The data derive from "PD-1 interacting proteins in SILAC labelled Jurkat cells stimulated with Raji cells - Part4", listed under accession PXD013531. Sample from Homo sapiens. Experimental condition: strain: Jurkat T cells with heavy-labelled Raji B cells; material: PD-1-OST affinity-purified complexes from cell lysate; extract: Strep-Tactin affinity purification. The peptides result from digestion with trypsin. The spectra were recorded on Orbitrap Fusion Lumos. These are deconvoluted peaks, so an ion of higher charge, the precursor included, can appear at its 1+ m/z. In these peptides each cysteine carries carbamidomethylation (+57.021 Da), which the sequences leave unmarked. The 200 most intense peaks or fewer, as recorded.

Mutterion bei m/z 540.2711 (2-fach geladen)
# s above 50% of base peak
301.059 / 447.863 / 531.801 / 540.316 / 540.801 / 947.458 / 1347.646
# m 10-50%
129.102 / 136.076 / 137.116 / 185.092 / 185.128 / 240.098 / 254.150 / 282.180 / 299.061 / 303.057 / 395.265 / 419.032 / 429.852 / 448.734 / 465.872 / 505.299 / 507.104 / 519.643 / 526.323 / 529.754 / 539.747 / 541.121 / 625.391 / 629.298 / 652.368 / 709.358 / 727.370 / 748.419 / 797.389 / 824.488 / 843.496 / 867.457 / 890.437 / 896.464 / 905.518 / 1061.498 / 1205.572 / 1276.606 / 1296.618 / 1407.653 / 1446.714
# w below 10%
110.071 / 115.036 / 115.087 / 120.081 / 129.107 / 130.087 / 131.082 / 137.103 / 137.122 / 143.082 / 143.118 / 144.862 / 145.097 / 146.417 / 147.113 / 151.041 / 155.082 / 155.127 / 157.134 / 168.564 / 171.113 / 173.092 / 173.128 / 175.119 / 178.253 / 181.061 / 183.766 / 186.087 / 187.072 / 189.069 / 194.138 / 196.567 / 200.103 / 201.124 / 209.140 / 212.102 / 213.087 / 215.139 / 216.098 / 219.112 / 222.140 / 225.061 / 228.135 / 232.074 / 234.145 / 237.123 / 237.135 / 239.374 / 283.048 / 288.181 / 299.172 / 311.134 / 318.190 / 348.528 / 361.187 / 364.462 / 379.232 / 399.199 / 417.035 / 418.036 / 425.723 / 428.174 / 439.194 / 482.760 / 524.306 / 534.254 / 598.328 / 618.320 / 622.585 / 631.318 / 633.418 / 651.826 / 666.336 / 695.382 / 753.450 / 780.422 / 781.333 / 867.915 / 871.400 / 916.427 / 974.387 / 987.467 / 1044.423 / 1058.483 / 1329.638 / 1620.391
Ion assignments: [(185.092, "a2"), (185.128, "y1"), (213.087, "b2"), (282.180, "y2"), (395.265, "y3"), (425.723, "y7-NH3++"), (428.174, "b4"), (482.760, "y8++"), (524.306, "y4"), (652.368, "y5"), (780.422, "y6"), (781.333, "b7-NH3"), (867.457, "y7")]
Suggested sequence: DPSQQELPR[+10.0083] (prob. 90%)
Mods: a heavy SILAC label on R9 | Chemical formula: C38[13C]6H72N10[15N]4O17 | Theoretical neutral mass: 1078.5283 Da | Protein: Fatty acid synthase (FASN, P49327) | Protein's organism: Homo sapiens | Residues whose order the peaks leave open: none